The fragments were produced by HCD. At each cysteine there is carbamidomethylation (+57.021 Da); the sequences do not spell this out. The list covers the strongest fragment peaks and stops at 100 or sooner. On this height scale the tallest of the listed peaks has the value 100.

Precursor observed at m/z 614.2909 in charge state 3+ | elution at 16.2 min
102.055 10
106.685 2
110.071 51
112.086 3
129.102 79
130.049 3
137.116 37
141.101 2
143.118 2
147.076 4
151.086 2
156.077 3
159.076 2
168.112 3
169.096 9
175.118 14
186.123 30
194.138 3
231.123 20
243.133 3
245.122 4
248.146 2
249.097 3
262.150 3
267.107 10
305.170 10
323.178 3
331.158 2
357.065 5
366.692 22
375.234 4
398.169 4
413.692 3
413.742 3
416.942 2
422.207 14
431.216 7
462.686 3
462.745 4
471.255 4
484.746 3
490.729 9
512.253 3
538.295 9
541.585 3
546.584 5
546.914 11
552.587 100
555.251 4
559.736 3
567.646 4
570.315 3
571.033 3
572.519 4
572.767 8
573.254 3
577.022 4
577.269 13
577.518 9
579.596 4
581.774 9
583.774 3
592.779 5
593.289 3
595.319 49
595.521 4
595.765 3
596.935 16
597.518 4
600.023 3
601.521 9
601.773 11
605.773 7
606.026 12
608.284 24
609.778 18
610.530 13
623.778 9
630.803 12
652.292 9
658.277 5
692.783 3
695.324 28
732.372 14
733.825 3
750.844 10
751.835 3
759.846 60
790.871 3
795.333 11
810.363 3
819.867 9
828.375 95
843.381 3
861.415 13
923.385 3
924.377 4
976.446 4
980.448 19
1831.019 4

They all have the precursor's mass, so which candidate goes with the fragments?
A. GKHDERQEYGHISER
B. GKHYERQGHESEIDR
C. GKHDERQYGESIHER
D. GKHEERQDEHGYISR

D.

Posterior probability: 0.99
Peak annotations: 102.06 [immonium E], 110.07 [immonium H], 112.09 [immonium R-NH3], 168.11 [b2-H2O+], 169.10 [b2-NH3+], 175.12 [y1+], 186.12 [b2+], 245.12 [y2-NH3+], 249.10 [HE-H2O internal], 262.15 [y2+], 267.11 [HE internal], 305.17 [b3-H2O+], 323.18 [b3+], 366.69 [y6++], 375.23 [y3+], 422.21 [y7-H2O++], 431.22 [y7++], 490.73 [b8++], 538.30 [y4+], 552.59 [y13+++], 555.25 [b9++], 595.32 [y5+], 608.28 [precursor-H2O+++], 623.78 [b10++], 630.80 [y10++], 652.29 [b11++], 695.32 [y11++], 732.37 [y6+], 733.83 [b12++], 750.84 [y12-H2O++], 759.85 [y12++], 819.87 [y13-NH3++], 828.38 [y13++], 861.42 [y7+], 976.45 [y8+], 980.45 [b8+]